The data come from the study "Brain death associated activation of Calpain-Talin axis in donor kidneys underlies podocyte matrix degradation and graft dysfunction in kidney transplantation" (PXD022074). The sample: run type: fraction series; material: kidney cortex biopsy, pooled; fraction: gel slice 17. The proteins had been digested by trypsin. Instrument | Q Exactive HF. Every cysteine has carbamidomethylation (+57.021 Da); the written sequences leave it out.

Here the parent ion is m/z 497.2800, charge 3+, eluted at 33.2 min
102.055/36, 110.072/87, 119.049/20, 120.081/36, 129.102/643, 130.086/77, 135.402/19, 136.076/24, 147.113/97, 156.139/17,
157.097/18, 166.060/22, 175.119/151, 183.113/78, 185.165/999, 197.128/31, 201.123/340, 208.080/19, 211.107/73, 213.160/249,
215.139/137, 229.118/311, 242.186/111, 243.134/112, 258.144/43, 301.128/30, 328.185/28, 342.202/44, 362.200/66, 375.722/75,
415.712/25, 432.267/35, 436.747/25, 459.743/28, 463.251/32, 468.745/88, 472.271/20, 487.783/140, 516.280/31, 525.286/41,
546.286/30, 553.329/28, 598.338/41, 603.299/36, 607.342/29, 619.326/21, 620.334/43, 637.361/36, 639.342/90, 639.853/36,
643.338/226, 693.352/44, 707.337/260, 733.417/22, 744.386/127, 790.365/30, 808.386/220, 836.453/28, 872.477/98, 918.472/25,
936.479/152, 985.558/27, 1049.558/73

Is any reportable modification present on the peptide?
Yes. The peptide carries the following: oxidation on M9.

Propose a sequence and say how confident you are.
LVEVIKTPM(+15.99)TSQK
Posterior probability: 99%

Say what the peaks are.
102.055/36 [E immonium], 110.072/87 [none], 119.049/20 [none], 120.081/36 [none], 129.102/643 [y1-18], 130.086/77 [y1-17], 135.402/19 [none], 136.076/24 [none], 147.113/97 [y1], 156.139/17 [none],
157.097/18 [none], 166.060/22 [none], 175.119/151 [none], 183.113/78 [none], 185.165/999 [a2], 197.128/31 [none], 201.123/340 [VE-28 internal], 208.080/19 [none], 211.107/73 [VE-18 internal], 213.160/249 [b2],
215.139/137 [none], 229.118/311 [VE internal], 242.186/111 [IK internal], 243.134/112 [none], 258.144/43 [y2-17], 301.128/30 [none], 328.185/28 [VEV internal], 342.202/44 [b3], 362.200/66 [y3], 375.722/75 [none],
415.712/25 [none], 432.267/35 [b8-17^2], 436.747/25 [y8-64^2], 459.743/28 [y8-18^2], 463.251/32 [y4], 468.745/88 [y8^2], 472.271/20 [none], 487.783/140 [none], 516.280/31 [y9-18^2], 525.286/41 [y9^2],
546.286/30 [y5-64], 553.329/28 [none], 598.338/41 [none], 603.299/36 [none], 607.342/29 [y11-64^2], 619.326/21 [none], 620.334/43 [none], 637.361/36 [none], 639.342/90 [y11^2], 639.853/36 [none],
643.338/226 [y6-64], 693.352/44 [none], 707.337/260 [y6], 733.417/22 [none], 744.386/127 [y7-64], 790.365/30 [y7-18], 808.386/220 [y7], 836.453/28 [none], 872.477/98 [y8-64], 918.472/25 [y8-18],
936.479/152 [y8], 985.558/27 [none], 1049.558/73 [y9]

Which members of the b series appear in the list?
b2 and b3.

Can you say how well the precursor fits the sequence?
The calculated value is m/z 497.2813, and the resulting error is -2.7 ppm.

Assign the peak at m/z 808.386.
The ion at m/z 808.386 is y7, corresponding to the last 7 residues (TPMTSQK), charge 1+.